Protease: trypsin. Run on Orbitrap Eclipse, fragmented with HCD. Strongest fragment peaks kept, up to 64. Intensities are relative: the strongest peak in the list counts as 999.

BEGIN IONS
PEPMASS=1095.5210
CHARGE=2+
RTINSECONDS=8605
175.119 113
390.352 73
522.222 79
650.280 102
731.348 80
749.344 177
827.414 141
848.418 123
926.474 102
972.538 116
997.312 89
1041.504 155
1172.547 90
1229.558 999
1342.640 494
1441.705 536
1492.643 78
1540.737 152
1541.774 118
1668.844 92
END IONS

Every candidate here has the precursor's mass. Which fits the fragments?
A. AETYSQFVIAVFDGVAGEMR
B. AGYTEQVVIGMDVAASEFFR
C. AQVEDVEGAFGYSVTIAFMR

B, that is, AGYTEQVVIGMDVAASEFFR. For the b and y ions, the match counts are 1 for A, 13 for B and 1 for C.

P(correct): 90%
Interpreted peaks: {"y_1": 175.119, "b_5": 522.222, "b_6": 650.280, "b_7-H2O": 731.348, "b_7": 749.344, "y_7": 827.414, "b_8": 848.418, "y_8": 926.474, "y_9": 1041.504, "y_10": 1172.547, "y_11": 1229.558, "y_12": 1342.640, "y_13": 1441.705, "y_15": 1668.844}